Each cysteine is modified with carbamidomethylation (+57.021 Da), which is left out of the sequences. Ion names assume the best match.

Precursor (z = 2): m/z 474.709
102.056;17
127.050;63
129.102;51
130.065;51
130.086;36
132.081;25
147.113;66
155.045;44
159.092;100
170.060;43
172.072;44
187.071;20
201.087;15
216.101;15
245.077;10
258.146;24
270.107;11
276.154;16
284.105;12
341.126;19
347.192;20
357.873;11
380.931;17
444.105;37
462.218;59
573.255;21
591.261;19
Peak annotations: y(1) +K (147.11), y(2) +E (276.15), y(3) +A (347.19), y(4) +D (462.22), y(5) +E (591.26), b(2) +GN (172.07), y(1)-H2O (129.10), y(1)-NH3 (130.09), y(2)-H2O (258.15), y(5)-H2O (573.26), b(2)-NH3 (155.05), b(3)-NH3 (341.13), int(DA) (187.07), int(AE) (201.09), int(ED) (245.08), imm(E) (102.06), imm(W) (159.09)
Proposed peptides: {"GNWEDAEK": "secure, 99%"}
Mods: none
Theoretical neutral mass: 947.3985 Da
Cleavages seen: 6 of 7
Precursor neutral mass: 947.403 Da
Residues whose order the peaks leave open: G1-N2

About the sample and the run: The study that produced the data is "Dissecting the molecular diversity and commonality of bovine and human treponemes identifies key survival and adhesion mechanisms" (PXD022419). Recorded for this sample: material: cell pellet. The proteins had been digested by trypsin. Mass spectrometer: Q Exactive.